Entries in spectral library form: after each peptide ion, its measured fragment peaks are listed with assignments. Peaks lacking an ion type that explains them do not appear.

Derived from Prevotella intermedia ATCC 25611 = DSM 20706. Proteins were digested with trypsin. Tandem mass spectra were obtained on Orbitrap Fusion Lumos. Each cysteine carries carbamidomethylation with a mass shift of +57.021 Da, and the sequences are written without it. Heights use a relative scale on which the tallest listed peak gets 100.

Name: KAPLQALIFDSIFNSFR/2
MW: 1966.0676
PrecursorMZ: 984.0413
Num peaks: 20
120.081 11 F immonium
169.097 11 int(AP)
175.119 32 y(1)
183.149 27 int(PL-CO)
200.102 13 int(QA)
211.145 19 int(PL)
313.188 22 int(LQA)
339.203 74 int(PLQ)
410.241 59 int(APLQ)
523.324 46 int(PLQAL)
670.334 16 y(5)
870.448 56 y(7)
1132.542 100 y(9)
1245.628 84 y(10)
1358.711 56 y(11)
1429.749 54 y(12)
1540.780 20 y(13)-NH3
1557.805 46 y(13)
1670.889 20 y(14)
1767.945 18 y(15)
Est. probability: 99%

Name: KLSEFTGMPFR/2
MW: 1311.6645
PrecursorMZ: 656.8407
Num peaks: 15
101.107 6 a(1)
120.080 9 F immonium
175.118 16 y(1)
224.175 6 b(2)-H2O
242.186 12 b(2)
402.213 11 y(3)-NH3
419.240 11 y(3)
607.302 15 y(5)
648.333 9 precursor-NH3^2
708.349 22 y(6)
855.418 32 y(7)
984.461 16 y(8)
1053.482 6 y(9)-H2O
1071.493 100 y(9)
1184.577 39 y(10)
Est. probability: 99%